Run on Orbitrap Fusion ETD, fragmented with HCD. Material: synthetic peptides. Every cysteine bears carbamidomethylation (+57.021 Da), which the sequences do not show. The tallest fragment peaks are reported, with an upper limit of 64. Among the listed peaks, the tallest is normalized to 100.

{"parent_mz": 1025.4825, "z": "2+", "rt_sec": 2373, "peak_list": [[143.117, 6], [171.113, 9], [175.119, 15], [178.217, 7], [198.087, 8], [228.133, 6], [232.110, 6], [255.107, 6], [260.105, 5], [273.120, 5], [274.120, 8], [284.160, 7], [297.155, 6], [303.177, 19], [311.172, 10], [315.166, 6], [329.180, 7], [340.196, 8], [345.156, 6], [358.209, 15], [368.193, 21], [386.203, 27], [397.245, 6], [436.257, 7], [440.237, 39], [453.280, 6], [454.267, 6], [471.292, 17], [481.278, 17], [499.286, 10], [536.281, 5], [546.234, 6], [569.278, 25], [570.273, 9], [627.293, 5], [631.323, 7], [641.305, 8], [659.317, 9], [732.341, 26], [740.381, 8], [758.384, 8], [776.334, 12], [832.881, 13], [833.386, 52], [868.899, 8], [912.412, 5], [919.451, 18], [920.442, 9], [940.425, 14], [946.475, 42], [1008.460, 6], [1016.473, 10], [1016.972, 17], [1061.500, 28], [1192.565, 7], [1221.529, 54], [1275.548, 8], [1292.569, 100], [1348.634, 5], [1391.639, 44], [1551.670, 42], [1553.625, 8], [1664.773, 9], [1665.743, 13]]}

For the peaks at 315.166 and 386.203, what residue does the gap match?
The observed gap, 71.037, agrees with the residue mass of alanine (A), 71.037.

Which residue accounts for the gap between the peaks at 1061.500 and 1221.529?
The residue matching the gap of 160.029 is cysteine (C) with carbamidomethylation, residue mass 160.031.

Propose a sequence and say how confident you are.
GLGSALCVACDLTYEHQR
Confidence: secure

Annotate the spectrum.
a2 at 143.117 | b2 at 171.113 | y1 at 175.119 | b3 at 228.133 | internal-CV-CO at 232.110 | internal-CV at 260.105 | internal-LC at 274.120 | b4-H2O at 297.155 | y2 at 303.177 | b4 at 315.166 | internal-LGSA at 329.180 | internal-ALC at 345.156 | a5 at 358.209 | b5-H2O at 368.193 | b5 at 386.203 | y3 at 440.237 | a6 at 471.292 | b6-H2O at 481.278 | b6 at 499.286 | y4 at 569.278 | y4 iso1 at 570.273 | a7 at 631.323 | b7-H2O at 641.305 | b7 at 659.317 | y5 at 732.341 | b8-H2O at 740.381 | b8 at 758.384 | y12^2 at 776.334 | y13^2 at 832.881 | y6 at 833.386 | y16^2 at 940.425 | y7 at 946.475 | p-H2O^2 at 1016.473 | p-NH3^2 at 1016.972 | y8 at 1061.500 | y9 at 1221.529 | y10-NH3 at 1275.548 | y10 at 1292.569 | y11 at 1391.639 | y12 at 1551.670

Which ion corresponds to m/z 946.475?
The annotation at m/z 946.475 is y7, which stands for the last 7 residues (LTYEHQR), charge 1+.

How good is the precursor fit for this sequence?
Calculation gives m/z 1025.4777, hence an error of +4.7 ppm.